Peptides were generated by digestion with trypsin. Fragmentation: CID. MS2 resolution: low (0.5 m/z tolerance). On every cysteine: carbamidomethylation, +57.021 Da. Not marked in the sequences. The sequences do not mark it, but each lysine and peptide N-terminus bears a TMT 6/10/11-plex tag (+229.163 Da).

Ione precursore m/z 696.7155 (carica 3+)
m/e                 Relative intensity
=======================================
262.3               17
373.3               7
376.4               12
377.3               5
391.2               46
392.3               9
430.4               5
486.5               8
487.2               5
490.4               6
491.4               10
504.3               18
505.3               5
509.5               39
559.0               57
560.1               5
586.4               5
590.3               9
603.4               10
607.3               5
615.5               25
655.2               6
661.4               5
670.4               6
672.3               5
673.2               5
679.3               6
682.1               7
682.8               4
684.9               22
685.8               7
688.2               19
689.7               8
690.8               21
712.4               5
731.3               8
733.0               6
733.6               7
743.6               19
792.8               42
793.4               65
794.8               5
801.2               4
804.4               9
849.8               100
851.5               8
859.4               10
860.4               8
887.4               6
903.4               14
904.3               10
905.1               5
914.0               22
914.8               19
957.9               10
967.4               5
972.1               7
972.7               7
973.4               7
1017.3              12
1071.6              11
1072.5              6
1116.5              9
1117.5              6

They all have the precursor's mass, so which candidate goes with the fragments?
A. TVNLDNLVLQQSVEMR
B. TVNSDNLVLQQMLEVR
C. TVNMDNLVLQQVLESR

C

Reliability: firm, 99%
Fragment ions:
849.8: b13++
559.0: b8++
391.2: y3+
792.8: b12++
509.5: b7++
615.5: b9++
914.0: b14++
690.8: precursor-H2O+++
743.6: b11++
504.3: y4+
262.3: y2+
1017.3: b7+
1071.6: y9+
603.4: y5+
957.9: b15++
859.4: y7+
1116.5: b8+
392.3: y3+ isotope
731.3: y6+
972.7: y8+
887.4: b6-NH3+
1072.5: y9+ isotope
1117.5: b8+ isotope
679.3: b10++
505.3: y4+ isotope